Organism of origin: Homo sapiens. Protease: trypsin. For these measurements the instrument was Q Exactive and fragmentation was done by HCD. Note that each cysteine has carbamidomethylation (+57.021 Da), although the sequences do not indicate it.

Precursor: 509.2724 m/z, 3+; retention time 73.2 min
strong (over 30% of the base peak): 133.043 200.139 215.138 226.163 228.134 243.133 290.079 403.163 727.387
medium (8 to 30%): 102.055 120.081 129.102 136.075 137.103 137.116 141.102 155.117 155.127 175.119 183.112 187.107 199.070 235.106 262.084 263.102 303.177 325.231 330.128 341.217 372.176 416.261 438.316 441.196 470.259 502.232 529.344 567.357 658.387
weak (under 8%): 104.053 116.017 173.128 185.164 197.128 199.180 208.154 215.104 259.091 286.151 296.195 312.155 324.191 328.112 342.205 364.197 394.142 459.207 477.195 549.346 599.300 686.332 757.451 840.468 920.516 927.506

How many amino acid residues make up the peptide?
The peptide has 13 residues.

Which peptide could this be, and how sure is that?
NILEESLCELVAK(+8.01)
Reliability: confident
Other candidates: none close

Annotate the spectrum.
y1 (155.13) | y2 (226.16) | y3 (325.23) | y4 (438.32) | y5 (567.36) | y6 (727.39) | y6(2+) (364.20) | y7 (840.47) | y8 (927.51) | b2 (228.13) | b3 (341.22) | b4 (470.26) | b5 (599.30) | b6 (686.33) | y1-H2O (137.12) | y2-H2O (208.15) | y5-H2O (549.35) | b3-NH3 (324.19) | a2 (200.14) | internal-LEE (372.18) | internal-LCE (403.16) | internal-LEES (459.21) | internal-CELV (502.23) | immonium E (102.06) | immonium C(cam) (133.04)

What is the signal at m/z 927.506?
The annotation at m/z 927.506 is y8, which stands for the last 8 residues (SLCELVAK), charge 1+.

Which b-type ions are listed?
b2, b3, b4, b5 and b6.